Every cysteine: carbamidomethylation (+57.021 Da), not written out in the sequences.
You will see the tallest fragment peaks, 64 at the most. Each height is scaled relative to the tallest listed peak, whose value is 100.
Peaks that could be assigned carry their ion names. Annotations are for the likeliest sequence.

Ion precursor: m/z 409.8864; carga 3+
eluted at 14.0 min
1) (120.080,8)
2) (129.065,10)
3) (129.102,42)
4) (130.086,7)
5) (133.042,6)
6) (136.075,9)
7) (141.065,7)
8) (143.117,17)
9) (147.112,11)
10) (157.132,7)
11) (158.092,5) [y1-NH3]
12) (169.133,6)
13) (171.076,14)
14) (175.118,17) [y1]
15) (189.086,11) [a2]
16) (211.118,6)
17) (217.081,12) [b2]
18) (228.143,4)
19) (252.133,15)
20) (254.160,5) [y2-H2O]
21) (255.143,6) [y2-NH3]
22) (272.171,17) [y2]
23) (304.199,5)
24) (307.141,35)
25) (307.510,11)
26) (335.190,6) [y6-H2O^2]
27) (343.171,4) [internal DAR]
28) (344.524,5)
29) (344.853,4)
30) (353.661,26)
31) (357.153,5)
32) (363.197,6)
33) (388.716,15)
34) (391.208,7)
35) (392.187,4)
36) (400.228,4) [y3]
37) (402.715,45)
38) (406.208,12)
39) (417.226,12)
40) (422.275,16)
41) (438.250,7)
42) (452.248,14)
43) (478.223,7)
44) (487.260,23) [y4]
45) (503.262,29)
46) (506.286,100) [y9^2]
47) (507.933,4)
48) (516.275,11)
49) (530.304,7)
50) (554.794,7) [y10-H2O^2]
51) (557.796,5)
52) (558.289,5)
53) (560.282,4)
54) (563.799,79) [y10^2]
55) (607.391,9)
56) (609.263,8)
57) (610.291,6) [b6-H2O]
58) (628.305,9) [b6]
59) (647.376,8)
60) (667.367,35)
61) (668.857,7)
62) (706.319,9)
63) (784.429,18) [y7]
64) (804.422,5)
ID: TDARPSLSQPR
ID confidence: very high
Mods: none
Elemental formula: C50H86N18O18
Theoretical neutral mass: 1226.6367 Da
Explained intensity: 38%
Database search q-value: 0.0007
From protein: Kinetochore protein ndc-80 (ndc-80, Q17635)
Position in protein: 39-49
Observed mass: 1226.637 Da
Order not shown by the fragments: A3-R4, P5-S6

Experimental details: The material is from Caenorhabditis elegans. The sample: material: embryos; treatment: heat stress (26 °C); extract: GFP-Trap immunoprecipitation. The proteins underwent trypsin digestion. MS instrument: Orbitrap Exploris 480 | fragmentation: HCD.